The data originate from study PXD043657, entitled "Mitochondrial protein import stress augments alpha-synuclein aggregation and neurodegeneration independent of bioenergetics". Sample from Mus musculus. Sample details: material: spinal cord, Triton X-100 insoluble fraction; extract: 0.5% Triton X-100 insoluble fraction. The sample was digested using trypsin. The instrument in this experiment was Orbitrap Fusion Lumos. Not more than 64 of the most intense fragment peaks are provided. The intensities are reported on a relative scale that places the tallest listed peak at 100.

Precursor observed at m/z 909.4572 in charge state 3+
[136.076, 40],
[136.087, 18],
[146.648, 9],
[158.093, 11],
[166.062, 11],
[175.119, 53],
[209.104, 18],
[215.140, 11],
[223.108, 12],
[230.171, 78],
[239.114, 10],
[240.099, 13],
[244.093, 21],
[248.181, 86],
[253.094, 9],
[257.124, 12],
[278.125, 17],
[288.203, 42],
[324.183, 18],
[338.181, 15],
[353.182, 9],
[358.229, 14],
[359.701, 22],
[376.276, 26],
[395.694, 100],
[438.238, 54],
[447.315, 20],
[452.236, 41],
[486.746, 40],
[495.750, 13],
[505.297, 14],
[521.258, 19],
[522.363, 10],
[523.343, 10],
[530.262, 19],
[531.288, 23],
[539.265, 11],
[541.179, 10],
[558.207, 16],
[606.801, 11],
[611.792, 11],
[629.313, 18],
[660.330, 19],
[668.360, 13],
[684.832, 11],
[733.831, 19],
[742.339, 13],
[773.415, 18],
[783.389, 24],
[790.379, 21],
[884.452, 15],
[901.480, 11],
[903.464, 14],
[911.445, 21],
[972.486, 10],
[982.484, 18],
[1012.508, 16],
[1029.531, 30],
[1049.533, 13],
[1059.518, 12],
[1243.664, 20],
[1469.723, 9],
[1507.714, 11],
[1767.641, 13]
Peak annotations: 395.694 is b4 2+ | 230.171 is cleaved tag | 175.119 is y1 | 288.203 is y2 | 452.236 is b5 2+ | 136.076 is imm. Y | 486.746 is b6-H2O 2+ | 1029.531 is y8 | 531.288 is y4 | 790.379 is b4 | 244.093 is QD internal | 1243.664 is y10 | 733.831 is b10-NH3 2+ | 660.330 is y5 | 530.262 is b7-H2O 2+ | 773.415 is y6 | 1012.508 is y8-NH3 | 338.181 is b3 2+ | 884.452 is y7-NH3 | 903.464 is b5 | 742.339 is b10 2+ | 495.750 is b6 2+ | 1059.518 is b7-H2O | 257.124 is QQ internal | 611.792 is b8-H2O 2+ | 158.093 is y1-NH3 | 901.480 is y7 | 684.832 is b9 2+ | 539.265 is b7 2+ | 215.140 is TI internal | 972.486 is b6-H2O | 253.094 is HD internal | 1469.723 is y12-NH3
Match: [TMT6plex]-H[Carbamidomethyl]NHDLSSYQDTIQQLENELR [20%] or [TMT6plex]-HNH[Carbamidomethyl]DLSSYQDTIQQLENELR [15%] or something else [65%]
The peaks do not settle the modification site.
Precursor neutral mass: 2725.350 Da